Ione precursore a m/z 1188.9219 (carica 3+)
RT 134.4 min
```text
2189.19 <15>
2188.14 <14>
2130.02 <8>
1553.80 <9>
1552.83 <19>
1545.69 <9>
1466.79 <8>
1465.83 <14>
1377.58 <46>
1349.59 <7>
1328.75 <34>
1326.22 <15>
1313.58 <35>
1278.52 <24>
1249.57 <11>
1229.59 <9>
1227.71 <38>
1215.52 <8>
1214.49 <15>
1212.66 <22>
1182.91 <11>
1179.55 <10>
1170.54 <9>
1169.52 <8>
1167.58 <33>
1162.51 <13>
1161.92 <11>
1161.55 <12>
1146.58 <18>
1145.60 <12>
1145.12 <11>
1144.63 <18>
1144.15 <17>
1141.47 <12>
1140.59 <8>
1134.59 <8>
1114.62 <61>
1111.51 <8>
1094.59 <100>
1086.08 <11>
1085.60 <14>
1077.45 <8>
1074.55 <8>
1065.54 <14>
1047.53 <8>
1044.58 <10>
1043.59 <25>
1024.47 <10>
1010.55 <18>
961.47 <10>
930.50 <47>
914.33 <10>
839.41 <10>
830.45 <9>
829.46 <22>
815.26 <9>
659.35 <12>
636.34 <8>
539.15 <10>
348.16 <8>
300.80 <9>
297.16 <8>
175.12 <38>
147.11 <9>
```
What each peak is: 175.12 (y1), 539.15 (b4), 636.34 (internal PAPELQ), 659.35 (y6), 815.26 (b6), 829.46 (y8), 914.33 (b7), 930.50 (y9), 1010.55 (y19++), 1043.59 (y10), 1077.45 (b9-CH4SO), 1085.60 (y21-H2O++), 1086.08 (y21-NH3++), 1094.59 (y21++), 1114.62 (y11), 1141.47 (b9), 1167.58 (prec-CH4SO+++), 1169.52 (b20++), 1182.91 (prec-H2O+++), 1212.66 (y23++), 1227.71 (y12), 1278.52 (b10), 1313.58 (b11-CH4SO), 1326.22 (y25++), 1328.75 (y13), 1349.59 (a11), 1377.58 (b11), 1465.83 (y14), 1545.69 (b13), 1552.83 (y15), 2188.14 (y21)
Possible peptides: {"M(ox)M(ox)DEFEVNIHVPAPELQSHTIAITGLAANLDR": "confident"}
Theoretical neutral mass: 3563.7389 Da
Precursor error: +1.4 ppm
Matched intensity: 68%
Bond coverage: 17 of 31
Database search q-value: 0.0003
Taxon: Rattus norvegicus
Precursor neutral mass: 3563.744 Da

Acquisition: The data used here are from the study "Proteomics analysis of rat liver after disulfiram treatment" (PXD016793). The sample was taken from Rattus norvegicus. Sample conditions: strain: Sprague-Dawley; material: liver; treatment: none (standard diet alone); dose: 0 mg/kg body weight; medium: standard diet; time: 12 weeks. enzyme=trypsin. Fragment spectra were generated by HCD and measured on Q Exactive.